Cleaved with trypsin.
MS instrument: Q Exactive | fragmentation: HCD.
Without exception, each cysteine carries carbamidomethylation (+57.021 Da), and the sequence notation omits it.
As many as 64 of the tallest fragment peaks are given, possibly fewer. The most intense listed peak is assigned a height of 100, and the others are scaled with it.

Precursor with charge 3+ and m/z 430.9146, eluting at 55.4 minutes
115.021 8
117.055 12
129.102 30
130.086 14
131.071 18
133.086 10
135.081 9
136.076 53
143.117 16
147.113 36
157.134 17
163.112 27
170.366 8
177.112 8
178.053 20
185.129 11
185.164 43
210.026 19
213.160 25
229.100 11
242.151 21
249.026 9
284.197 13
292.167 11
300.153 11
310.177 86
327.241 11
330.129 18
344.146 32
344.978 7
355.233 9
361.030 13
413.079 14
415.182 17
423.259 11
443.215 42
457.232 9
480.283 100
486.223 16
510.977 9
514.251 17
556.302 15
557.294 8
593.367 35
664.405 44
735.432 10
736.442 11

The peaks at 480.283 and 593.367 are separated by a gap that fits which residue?
Gap 113.084: leucine or isoleucine (L/I), residue mass 113.084.

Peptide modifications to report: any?
No reportable modification.

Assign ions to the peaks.
ion	m/z
y1	147.113
y2	310.177
y3	423.259
y4	480.283
y5	593.367
y6	664.405
b2	213.160
b4	443.215
b5	556.302
y1-H2O	129.102
y1-NH3	130.086
y2-H2O	292.167
a2	185.164
internal LA-CO	157.134
internal LA	185.129
internal ALG	242.151
internal LGL	284.197
internal DLA	300.153
internal VDD	330.129
internal DDL	344.146
internal ALGL	355.233
internal DDLA	415.182
immonium Y	136.076

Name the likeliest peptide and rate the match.
IVDDLAALGLYK - 99%

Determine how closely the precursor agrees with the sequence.
Theory gives m/z 430.9150; the error is then -0.9 ppm.